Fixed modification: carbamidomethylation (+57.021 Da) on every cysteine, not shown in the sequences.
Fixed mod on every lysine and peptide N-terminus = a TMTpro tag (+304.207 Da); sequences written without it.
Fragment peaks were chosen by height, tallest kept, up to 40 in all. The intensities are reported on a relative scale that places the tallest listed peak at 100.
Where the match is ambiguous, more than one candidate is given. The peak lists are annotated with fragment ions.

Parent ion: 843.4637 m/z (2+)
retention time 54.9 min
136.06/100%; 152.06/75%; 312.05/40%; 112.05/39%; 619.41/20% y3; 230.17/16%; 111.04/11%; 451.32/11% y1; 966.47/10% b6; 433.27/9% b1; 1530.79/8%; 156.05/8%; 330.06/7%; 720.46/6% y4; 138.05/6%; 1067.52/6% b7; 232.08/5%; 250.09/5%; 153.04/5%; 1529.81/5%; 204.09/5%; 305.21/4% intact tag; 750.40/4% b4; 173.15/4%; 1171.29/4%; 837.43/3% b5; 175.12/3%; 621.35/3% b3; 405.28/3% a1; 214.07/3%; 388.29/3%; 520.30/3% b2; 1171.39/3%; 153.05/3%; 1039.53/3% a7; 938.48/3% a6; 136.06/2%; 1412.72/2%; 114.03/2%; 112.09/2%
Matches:
1) QSTESETPAK: 0.99
Chemical formula: C59[13C]14H122N14[15N]4O26 | Calculated monoisotopic mass: 1684.9129 Da | Error: -0.0 ppm | Bonds covered: 8 of 9 | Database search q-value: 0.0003 | Protein match: GRB2-associated-binding protein 1 (GAB1, Q13480) | Observed mass: 1684.913 Da | Order not fixed by the main ion series: P8-A9

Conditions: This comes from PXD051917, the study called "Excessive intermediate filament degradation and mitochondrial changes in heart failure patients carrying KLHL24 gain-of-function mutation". The biological source of the sample is Homo sapiens. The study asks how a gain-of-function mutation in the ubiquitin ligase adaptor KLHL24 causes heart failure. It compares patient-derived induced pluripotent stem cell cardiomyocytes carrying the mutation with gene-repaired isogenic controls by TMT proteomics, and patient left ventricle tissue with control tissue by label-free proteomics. The digestion used trypsin. Spectra from Orbitrap Exploris 480, fragmentation method HCD.